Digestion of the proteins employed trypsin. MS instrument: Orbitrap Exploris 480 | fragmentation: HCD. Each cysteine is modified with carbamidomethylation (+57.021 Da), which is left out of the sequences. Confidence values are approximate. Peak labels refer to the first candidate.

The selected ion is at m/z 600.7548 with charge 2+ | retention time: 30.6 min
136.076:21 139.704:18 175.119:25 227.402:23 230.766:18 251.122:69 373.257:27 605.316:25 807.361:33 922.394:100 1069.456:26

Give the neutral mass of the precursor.
That works out to 1199.495 Da: (m/z − 1.00728) × 2.

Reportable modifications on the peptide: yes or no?
No, none to report.

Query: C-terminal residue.
Arginine (R).

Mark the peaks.
175.119 y(1)+, 251.122 a(2)+, 605.316 y(5)+, 807.361 y(7)+, 922.394 y(8)+, 1069.456 y(9)+

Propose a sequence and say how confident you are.
MFDSDEAMVR
Estimated confidence: very strong

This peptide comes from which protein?
Chaperone protein ClpB (clpB, P63285, Escherichia coli), residues 622 to 631.

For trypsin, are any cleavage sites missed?
None present.